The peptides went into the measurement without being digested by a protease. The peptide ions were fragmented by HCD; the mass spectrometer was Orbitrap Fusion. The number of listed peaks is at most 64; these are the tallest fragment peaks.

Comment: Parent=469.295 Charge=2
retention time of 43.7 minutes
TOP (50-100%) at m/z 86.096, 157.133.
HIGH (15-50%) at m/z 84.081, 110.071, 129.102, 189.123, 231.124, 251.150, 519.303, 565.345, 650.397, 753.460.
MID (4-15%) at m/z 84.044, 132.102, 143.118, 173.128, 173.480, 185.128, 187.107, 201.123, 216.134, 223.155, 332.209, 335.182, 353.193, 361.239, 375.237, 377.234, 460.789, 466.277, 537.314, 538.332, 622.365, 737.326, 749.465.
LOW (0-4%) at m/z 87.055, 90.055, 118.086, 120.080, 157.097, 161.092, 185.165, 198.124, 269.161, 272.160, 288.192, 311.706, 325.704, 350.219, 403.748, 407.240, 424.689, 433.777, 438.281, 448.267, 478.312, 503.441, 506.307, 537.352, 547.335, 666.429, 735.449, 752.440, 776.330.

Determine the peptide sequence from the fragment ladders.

A precursor at m/z 469.295 with charge 2+ means a neutral mass of 936.575 Da.

Take water plus a proton (19.018) as the start and read the y series from the C-terminus:
y1 132.102: +113.084 = L/I
y2 189.123: +57.021 = G
y3 288.192: +99.069 = V
y5 538.332: +250.140 = tentatively H + L/I, order unknown
y6 666.429: +128.097 = K
y7 753.460: +87.031 = S
End of the y ladder to MH+: 184.12 = tentatively A + L/I, order unknown

With a proton (1.007) as the starting point, the b ladder from the N-terminus reads:
b2 185.128: +184.121 = tentatively A + L/I, order unknown
b3 272.160: +87.032 = S
b5 537.314: +265.154 = tentatively H + K, order unknown
b6 650.397: +113.083 = L/I
b7 749.465: +99.068 = V
Step from the last b ion to MH+ less water: 170.11 = tentatively A + V, or G + L/I, order unknown

The complement of y 538.332 lies 137.06 from b 537.314: H

Sequence with mass gaps: [184.121 Da]SKHLVGL. Mass does not tell L from I, so L stands for either.

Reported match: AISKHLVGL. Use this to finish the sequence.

184.121 Da is AI, whose residues add up to 184.121.
Calculated mass 936.576 Da; observed 936.575 Da.

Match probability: 0.99
Ions assigned: 84.081: immonium K-17, 86.096: immonium L/I, 110.071: immonium H, 129.102: internal VG-28, 132.102: y1, 157.097: internal VG, 157.133: a2, 173.128: internal IS-28, 185.128: b2, 189.123: y2, 198.124: internal SK-18, 201.123: internal IS, 216.134: internal SK, 223.155: internal HL-28, 251.150: internal HL, 269.161: b5^2, 272.160: b3, 288.192: y3, 325.704: b6^2, 335.182: internal SKH-18, 350.219: internal HLV, 353.193: internal SKH, 375.237: b7^2, 377.234: y7^2, 403.748: b8^2, 407.240: internal HLVG, 433.777: y8^2, 466.277: internal ISKH, 478.312: internal KHLV, 519.303: b5-18, 537.314: b5, 538.332: y5, 650.397: b6, 666.429: y6, 735.449: y7-18, 749.465: b7, 753.460: y7